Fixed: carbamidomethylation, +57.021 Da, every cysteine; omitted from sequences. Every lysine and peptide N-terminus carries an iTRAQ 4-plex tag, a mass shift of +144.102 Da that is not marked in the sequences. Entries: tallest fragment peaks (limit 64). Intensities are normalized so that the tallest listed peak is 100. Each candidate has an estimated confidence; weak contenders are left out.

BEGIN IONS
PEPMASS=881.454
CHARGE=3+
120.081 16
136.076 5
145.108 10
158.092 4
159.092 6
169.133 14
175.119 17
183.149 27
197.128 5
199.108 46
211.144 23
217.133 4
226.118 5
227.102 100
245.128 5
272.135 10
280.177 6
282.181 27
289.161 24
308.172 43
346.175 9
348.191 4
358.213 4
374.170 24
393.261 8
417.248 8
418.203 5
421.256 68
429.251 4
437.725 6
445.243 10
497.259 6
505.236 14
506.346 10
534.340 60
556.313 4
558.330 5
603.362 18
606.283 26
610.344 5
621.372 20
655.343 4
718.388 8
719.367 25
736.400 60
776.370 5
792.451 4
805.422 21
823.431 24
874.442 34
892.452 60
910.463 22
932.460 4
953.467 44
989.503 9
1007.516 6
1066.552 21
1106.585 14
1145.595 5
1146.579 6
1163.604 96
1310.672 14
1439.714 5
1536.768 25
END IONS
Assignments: 175.119 (y1 +R) | 289.161 (y2 +N) | 418.203 (y3 +E) | 505.236 (y4 +S) | 606.283 (y5 +T) | 719.367 (y6 +L) | 953.467 (y8 +AY) | 1066.552 (y9 +L) | 1163.604 (y10 +P) | 1310.672 (y11 +F) | 1439.714 (y12 +E) | 1536.768 (y13 +P) | 308.172 (b1 +Y) | 421.256 (b2 +I) | 534.340 (b3 +L) | 621.372 (b4 +S) | 736.400 (b5 +D) | 823.431 (b6 +S) | 910.463 (b7 +S) | 1007.516 (b8 +P) | 1106.585 (b9 +V) | 158.092 (y1-NH3) | 272.135 (y2-NH3) | 1145.595 (y10-H2O) | 1146.579 (y10-NH3) | 603.362 (b4-H2O) | 718.388 (b5-H2O) | 805.422 (b6-H2O) | 892.452 (b7-H2O) | 989.503 (b8-H2O) | 280.177 (a1) | 393.261 (a2) | 506.346 (a3) | 169.133 (internal PV-CO) | 183.149 (internal PL-CO) | 197.128 (internal PV) | 199.108 (internal PE-CO) | 211.144 (internal PL) | 217.133 (internal FP-CO) | 227.102 (internal PE) | 245.128 (internal FP) | 282.181 (internal PLA) | 348.191 (internal LAY) | 358.213 (internal FPL) | 374.170 (internal PEF) | 429.251 (internal FPLA) | 445.243 (internal PLAY) | 558.330 (internal PLAYL) | 655.343 (internal PEFPLA) | 120.081 (imm F) | 136.076 (imm Y) | 145.108 (intact tag)
Best match: YILSDSSPVPEFPLAYLTSENR [firm, 99%]
Elemental formula: C118[13C]3H184N27[15N]O38
Explained intensity: 92%
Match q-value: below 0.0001
Stretches of unproven order: A15-Y16

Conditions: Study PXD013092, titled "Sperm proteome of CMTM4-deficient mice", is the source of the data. The specimen is from Mus musculus. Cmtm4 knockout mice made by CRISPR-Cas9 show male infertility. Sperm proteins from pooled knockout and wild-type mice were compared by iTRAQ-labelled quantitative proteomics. Sample details: material: sperm; itraq mix: Cmtm4 knockout and wild type. Peptides were produced with trypsin as the protease. Acquisition instrument: Q Exactive.